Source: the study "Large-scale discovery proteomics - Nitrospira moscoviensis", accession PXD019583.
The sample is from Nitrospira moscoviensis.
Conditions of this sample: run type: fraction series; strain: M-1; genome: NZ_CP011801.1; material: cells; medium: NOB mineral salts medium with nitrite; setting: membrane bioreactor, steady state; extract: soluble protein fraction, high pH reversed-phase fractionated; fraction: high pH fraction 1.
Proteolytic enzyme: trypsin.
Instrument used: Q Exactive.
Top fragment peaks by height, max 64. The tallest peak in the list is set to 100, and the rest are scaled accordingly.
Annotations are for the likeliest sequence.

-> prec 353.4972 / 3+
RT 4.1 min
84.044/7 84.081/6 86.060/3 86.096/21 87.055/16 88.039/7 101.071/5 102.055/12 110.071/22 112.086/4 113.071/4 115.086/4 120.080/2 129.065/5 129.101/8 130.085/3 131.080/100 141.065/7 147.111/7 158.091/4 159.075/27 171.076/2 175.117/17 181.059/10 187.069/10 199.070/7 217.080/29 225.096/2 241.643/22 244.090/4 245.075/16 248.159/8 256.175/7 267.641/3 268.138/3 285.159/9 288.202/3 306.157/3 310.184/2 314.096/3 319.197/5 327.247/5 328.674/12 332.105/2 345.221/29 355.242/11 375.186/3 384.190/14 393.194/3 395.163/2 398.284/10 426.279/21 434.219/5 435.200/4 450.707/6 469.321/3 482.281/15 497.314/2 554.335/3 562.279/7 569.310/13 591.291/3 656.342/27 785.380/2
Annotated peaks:
* 175.117 = y1
* 288.202 = y2
* 345.221 = y3
* 482.281 = y4
* 241.643 = y4^2+
* 569.310 = y5
* 285.159 = y5^2+
* 656.342 = y6
* 328.674 = y6^2+
* 785.380 = y7
* 393.194 = y7^2+
* 450.707 = y8^2+
* 159.075 = b2
* 158.091 = y1-NH3
* 384.190 = y7-H2O^2+
* 141.065 = b2-H2O
* 131.080 = a2
* 187.069 = int. AD
* 199.070 = int. ES-H2O
* 217.080 = int. ES
* 225.096 = int. SH
* 245.075 = int. DE
* 314.096 = int. DES-H2O
* 332.105 = int. DES
* 84.044 = imm E-H2O
* 86.096 = imm L/I
* 88.039 = imm D
* 102.055 = imm E
* 110.071 = imm H
* 112.086 = imm R-NH3
Proposed peptides:
1) SADESSHGLR - 0.99
Intensity explained: 70%; Bond coverage: 8 of 9; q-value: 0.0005; Protein: Translation initiation factor IF-2 (infB, A0A0K2GJQ7); Residues the ladder does not order: S1-A2
Probable co-eluting peptide: RVVAAGADATK (3+, m/z 353.53): y1 147.111, y2 248.159, b2 256.175, y3 319.197, b3 355.242, b4 426.279, y4 434.219, b5 497.314, b6 554.335, y6 562.279